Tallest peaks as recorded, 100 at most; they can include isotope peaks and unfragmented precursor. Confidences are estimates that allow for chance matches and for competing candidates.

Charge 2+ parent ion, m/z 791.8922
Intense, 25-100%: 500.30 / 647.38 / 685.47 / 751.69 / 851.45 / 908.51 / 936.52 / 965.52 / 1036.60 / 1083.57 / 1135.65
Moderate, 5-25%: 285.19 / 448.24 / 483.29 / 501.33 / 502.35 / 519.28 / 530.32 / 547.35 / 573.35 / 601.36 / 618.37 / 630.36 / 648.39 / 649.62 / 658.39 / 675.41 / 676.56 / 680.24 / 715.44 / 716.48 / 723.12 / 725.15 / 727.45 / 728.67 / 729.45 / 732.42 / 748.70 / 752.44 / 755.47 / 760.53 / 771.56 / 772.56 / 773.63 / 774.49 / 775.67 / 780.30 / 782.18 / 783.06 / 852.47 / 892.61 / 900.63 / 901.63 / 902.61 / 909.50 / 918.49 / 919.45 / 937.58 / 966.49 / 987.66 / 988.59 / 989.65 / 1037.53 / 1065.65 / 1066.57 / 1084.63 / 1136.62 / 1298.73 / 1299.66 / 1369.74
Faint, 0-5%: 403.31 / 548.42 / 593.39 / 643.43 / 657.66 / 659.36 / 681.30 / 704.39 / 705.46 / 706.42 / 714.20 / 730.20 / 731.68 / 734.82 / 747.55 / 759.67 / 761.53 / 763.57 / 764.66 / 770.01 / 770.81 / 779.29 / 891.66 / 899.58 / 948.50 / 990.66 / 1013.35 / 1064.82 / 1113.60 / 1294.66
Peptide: NVAYVAGGGFFPNGGR
Posterior probability: 99%
Chemical formula: C72H103N21O20; Monoisotopic mass: 1581.7688 Da; Explained intensity: 71%; Protein: Aminotransferase (CD630_36640, Q181R8); Protein positions: 348-363; Precursor neutral mass: 1581.770 Da
Annotated peaks: y10+ = 965.52 | y5+ = 500.30 | b11+ = 1083.57 | y11+ = 1036.60 | y6+ = 647.38 | y9+ = 908.51 | b10+ = 936.52 | y8+ = 851.45 | y12+ = 1135.65 | y14++ = 685.47 | b6+ = 618.37 | b11+ M+1 = 1084.63 | y10+ M+1 = 966.49 | b6-NH3+ = 601.36 | y11+ M+1 = 1037.53 | b5+ = 547.35 | b7-NH3+ = 658.39 | b11-NH3+ = 1066.57 | b8-NH3+ = 715.44 | y13+ = 1298.73 | b4+ = 448.24 | b8+ = 732.42 | b10+ M+1 = 937.58 | y9+ M+1 = 909.50 | b10-NH3+ = 919.45 | y12+ M+1 = 1136.62 | b11-H2O+ = 1065.65 | b7+ = 675.41 | y14+ = 1369.74 | b5-NH3+ = 530.32 | b3+ = 285.19 | y5+ M+1 = 501.33 | y6+ M+1 = 648.39 | y8+ M+1 = 852.47 | b10-H2O+ = 918.49 | y6-NH3+ = 630.36 | b8-NH3+ M+1 = 716.48 | y13+ M+1 = 1299.66 | b7+ M+1 = 676.56 | y4+ = 403.31 | a8+ = 704.39 | b13+ = 1294.66 | b5+ M+1 = 548.42 | b7-NH3+ M+1 = 659.36 | y10-NH3+ = 948.50

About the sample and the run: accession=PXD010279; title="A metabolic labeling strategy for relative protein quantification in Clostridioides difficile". Species sampled: Clostridioides difficile 630. The study establishes 15N metabolic labeling for relative protein quantification in Clostridioides difficile 630Δerm. Cytosolic proteomes of cells grown in complex medium (BHI) and two minimal media (CDMM, CDCM), harvested in late exponential and early stationary phase in biological triplicates, were spiked with a 15N-labelled heavy standard and compared with label-free quantification (NSAF, LFQ). Recorded for this sample: strain: 630Δerm; material: cells; extract: cytosolic protein fraction; medium: brain heart infusion (BHI) complex medium; time: late exponential phase; internal standard: 15N-labelled cells grown on 15N-CDCM. Peptides were produced with trypsin as the protease. Tandem mass spectra were obtained on LTQ Orbitrap Velos by means of CID fragmentation. The fragment scans are low resolution (about ±0.5 m/z).